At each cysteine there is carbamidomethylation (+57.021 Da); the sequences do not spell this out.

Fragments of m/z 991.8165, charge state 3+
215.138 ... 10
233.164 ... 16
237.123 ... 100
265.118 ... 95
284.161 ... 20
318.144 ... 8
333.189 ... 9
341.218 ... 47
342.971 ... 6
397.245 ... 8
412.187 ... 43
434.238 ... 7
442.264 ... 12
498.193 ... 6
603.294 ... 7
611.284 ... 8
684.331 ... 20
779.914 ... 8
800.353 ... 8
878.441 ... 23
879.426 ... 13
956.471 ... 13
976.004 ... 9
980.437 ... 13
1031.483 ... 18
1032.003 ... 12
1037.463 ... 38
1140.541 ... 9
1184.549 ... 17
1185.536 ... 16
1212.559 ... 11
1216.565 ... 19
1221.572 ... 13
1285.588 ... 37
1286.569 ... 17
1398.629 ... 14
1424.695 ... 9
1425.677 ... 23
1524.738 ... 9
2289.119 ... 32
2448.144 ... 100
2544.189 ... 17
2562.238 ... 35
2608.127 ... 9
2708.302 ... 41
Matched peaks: y2 (333.189) | y3 (434.238) | y5 (684.331) | y10 (1212.559) | y12 (1425.677) | y13 (1524.738) | y20 (2289.119) | y22 (2562.238) | b2 (265.118) | b3 (412.187) | b18(2+) (1031.483) | y15-NH3(2+) (879.426) | y21-NH3(2+) (1216.565) | y22-H2O (2544.189) | a2 (237.123)
Sequence: TYFLCNLEASLHVNVANN(+0.98)LDSYTWK (less likely, 25%) or TYFLCNLEASLHVN(+0.98)VANNLDSYTWK (less likely, 25%) or TYFLCNLEASLHVNVAN(+0.98)NLDSYTWK (less likely, 25%) or TYFLCNLEASLHVNVANNLDSYTWK isolated at M+1 (less likely, 10%)
The extra dalton could be deamidation or an isotope peak.
Organism: Flavobacterium johnsoniae

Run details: Taxonomy: Flavobacterium johnsoniae. Sample conditions: strain: CJ1827 (streptomycin-resistant derivative of ATCC 17061); material: cell lysate; medium: Casitone Yeast Extract (CYE); extract: anti-GFP co-immunoprecipitation after DSSO cross-linking. Protease used: trypsin. Measurements were performed with Q Exactive Plus as the instrument. These are deconvoluted peaks, so an ion of higher charge, the precursor included, can appear at its 1+ m/z.